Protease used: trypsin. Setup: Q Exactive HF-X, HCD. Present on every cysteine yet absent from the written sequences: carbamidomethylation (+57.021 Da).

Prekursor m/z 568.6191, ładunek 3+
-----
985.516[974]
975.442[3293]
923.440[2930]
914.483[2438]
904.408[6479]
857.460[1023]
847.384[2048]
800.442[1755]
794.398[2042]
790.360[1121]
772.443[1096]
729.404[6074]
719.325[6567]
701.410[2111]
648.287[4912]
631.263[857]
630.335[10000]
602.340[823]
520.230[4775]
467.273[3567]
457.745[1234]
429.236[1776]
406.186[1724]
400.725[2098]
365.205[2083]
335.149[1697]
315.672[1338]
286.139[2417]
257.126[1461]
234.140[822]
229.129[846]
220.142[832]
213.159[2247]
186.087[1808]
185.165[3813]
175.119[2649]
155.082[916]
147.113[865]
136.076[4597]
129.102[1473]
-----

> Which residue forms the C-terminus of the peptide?
Arginine (R).

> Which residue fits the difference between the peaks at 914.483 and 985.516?
That is a gap of 71.033, so it matches alanine (A) (residue mass 71.037).

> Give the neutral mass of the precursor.
Applying (m/z − 1.00728) × 3 yields 1702.835 Da.

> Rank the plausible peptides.
RNPVYVAGGAAQNACR
Reliability: 99%

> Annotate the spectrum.
- b5, 630.34
- y6, 719.33
- y9, 904.41
- b6, 729.40
- y5, 648.29
- y4, 520.23
- immonium Y, 136.08
- b4, 467.27
- y10, 975.44
- y1, 175.12
- b9, 914.48
- a6, 701.41
- b7++, 400.73
- b6++, 365.21
- y8, 847.38
- NA internal, 186.09
- b8++, 429.24
- b7, 800.44
- y3, 406.19
- y2, 335.15
- AGGA internal, 257.13
- b5++, 315.67
- b9++, 457.75
- y7, 790.36
- a7, 772.44
- b8, 857.46
- b10, 985.52
- y5-NH3, 631.26
- a5, 602.34
- b4++, 234.14